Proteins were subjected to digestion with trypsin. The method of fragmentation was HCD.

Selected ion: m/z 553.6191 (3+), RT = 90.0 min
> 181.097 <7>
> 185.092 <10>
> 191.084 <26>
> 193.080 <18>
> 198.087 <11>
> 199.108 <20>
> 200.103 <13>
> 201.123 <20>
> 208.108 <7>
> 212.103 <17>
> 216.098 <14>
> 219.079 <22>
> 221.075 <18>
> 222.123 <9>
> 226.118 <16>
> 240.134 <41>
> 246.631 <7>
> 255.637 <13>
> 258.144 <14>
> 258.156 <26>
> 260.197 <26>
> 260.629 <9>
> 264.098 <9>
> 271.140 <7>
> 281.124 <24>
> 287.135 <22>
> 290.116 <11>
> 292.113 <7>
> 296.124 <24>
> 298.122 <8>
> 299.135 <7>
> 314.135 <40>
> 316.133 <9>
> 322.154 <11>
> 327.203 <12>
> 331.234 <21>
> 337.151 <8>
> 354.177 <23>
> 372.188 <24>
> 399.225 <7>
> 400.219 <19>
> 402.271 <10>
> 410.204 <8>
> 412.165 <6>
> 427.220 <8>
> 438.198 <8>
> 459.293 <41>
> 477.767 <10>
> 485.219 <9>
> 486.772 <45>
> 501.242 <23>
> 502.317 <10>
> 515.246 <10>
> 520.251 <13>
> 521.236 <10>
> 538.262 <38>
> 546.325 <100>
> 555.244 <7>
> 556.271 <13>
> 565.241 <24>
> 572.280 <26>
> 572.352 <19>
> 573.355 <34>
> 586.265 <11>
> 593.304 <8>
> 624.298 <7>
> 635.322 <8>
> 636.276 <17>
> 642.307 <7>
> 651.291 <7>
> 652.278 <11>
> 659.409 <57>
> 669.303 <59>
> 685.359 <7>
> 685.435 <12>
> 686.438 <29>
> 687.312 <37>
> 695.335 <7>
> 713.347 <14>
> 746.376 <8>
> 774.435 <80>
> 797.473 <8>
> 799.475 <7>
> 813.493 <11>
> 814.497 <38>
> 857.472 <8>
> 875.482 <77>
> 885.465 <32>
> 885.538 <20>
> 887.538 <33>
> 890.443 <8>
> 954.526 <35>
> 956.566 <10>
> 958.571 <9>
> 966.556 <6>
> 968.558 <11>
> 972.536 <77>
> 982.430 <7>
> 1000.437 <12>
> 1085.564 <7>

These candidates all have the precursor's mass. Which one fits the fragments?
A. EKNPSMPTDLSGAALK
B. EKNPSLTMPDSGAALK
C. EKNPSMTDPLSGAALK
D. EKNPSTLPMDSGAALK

It is A, EKNPSMPTDLSGAALK. b and y ions matched: 15 for A, 8 for B, 13 for C and 8 for D.

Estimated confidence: 99%
Explained peaks: {"int. PT-H2O": 181.10, "int. PS": 185.09, "int. SM-CO": 191.08, "int. SGA-H2O": 198.09, "int. PT": 199.11, "int. GAA": 200.10, "int. LS": 201.12, "int. NP": 212.10, "int. SGA": 216.10, "int. SM": 219.08, "b4-H2O 2+": 226.12, "b2-H2O": 240.13, "b2": 258.14, "y2": 260.20, "int. NPS-H2O": 281.12, "int. SGAA": 287.14, "int. PTD-H2O": 296.12, "int. PSM-H2O": 298.12, "int. NPS": 299.14, "int. PTD": 314.14, "int. PSM": 316.13, "y3": 331.23, "b3-H2O": 354.18, "b3": 372.19, "y4": 402.27, "int. PTDL": 427.22, "y5": 459.29, "y10-H2O 2+": 477.77, "y10 2+": 486.77, "b5-H2O": 538.26, "y6": 546.33, "b5": 556.27, "y7": 659.41, "b6-H2O": 669.30, "b6": 687.31, "y8": 774.44, "y9-H2O": 857.47, "y9": 875.48, "y10-H2O": 954.53, "y10": 972.54, "b9-H2O": 982.43, "b9": 1000.44, "y11-H2O": 1085.56}